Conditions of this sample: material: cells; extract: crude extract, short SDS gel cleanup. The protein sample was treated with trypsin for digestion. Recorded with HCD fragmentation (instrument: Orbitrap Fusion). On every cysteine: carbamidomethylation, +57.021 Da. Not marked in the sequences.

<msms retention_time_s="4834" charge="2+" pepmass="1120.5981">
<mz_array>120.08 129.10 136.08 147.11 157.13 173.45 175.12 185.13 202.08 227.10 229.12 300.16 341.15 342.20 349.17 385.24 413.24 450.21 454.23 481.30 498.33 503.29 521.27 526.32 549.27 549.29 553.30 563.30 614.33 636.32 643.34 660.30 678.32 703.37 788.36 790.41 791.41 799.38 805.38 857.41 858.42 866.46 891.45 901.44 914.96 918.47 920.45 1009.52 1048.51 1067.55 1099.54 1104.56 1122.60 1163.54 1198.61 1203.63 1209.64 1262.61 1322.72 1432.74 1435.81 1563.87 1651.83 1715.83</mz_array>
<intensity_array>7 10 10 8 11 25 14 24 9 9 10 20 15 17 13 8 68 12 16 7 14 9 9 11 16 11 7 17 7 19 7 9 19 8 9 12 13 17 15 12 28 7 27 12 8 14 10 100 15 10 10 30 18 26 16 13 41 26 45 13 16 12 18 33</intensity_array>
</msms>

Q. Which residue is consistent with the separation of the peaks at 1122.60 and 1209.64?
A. Here the gap is 87.04, a match for serine (S) with its residue mass of 87.03.

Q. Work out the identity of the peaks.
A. 129.10 y1-H2O+ | 136.08 Imm-Y | 147.11 y1+ | 157.13 a2+ | 185.13 b2+ | 349.17 y3+ | 521.27 a5+ | 549.27 b5+ | 549.29 y5+ | 553.30 y10-NH3++ | 636.32 y6+ | 660.30 b6-NH3+ | 788.36 b7-NH3+ | 799.38 y7+ | 805.38 b7+ | 901.44 b8-NH3+ | 918.47 b8+ | 1009.52 y9+ | 1122.60 y10+ | 1209.64 y11+ | 1322.72 y12+ | 1435.81 y13+ | 1563.87 y14+

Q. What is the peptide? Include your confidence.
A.
1) ALSNYQQILSLPIYSSLSDK [almost certain, 99%]
Probable co-eluting peptide: IALDLPENIVDQEIDLQM[Oxidation]R (2+), giving 175.12 y1+ | 413.24 b4+ | 450.21 y3+ | 526.32 b5+ | 563.30 y4+ | 678.32 y5+ | 791.41 y6+ | 866.46 b8+ | 920.45 y7+ | 1048.51 y8+ | 1163.54 y9+ | 1262.61 y10+ | 1715.83 y14+